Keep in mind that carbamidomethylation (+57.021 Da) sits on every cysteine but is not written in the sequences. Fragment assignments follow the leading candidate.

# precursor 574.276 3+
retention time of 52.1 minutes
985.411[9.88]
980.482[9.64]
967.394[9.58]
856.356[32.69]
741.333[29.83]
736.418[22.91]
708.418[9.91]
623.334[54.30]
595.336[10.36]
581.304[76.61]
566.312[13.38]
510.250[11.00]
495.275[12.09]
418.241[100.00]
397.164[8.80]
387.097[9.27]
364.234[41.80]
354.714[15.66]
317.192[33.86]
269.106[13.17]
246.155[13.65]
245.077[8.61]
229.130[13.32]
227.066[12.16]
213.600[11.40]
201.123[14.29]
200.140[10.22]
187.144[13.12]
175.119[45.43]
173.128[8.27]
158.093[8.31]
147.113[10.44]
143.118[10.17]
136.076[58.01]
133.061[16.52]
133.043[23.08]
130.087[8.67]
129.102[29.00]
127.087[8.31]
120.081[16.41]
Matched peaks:
133.043  Imm-C(cam)
136.076  Imm-Y
158.093  y(1)-NH3
175.119  y(1)
227.066  int. ED-H2O
229.130  y(2)-NH3
245.077  int. ED
246.155  y(2)
269.106  int. HM
317.192  y(3)
364.234  b(3)
397.164  int. HMAG
418.241  y(4)
495.275  b(4)
566.312  b(5)
581.304  y(5)
595.336  a(6)
623.334  b(6)
708.418  a(7)
736.418  b(7)
741.333  y(6)
856.356  y(7)
967.394  y(8)-H2O
980.482  b(9)
985.411  y(8)
ID: LLHMAGIEDCYTAAR [0.99]
PTMs: only the fixed ones | Calculated monoisotopic mass: 1719.8073 Da | Matched intensity: 78% | Cleavages seen: 12 of 14

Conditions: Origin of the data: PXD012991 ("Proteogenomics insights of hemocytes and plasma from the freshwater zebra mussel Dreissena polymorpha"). This one is from Dreissena polymorpha. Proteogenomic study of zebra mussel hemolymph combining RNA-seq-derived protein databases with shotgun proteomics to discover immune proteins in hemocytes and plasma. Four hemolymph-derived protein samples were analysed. Enzymatic digestion was performed using trypsin. The data come from Q Exactive.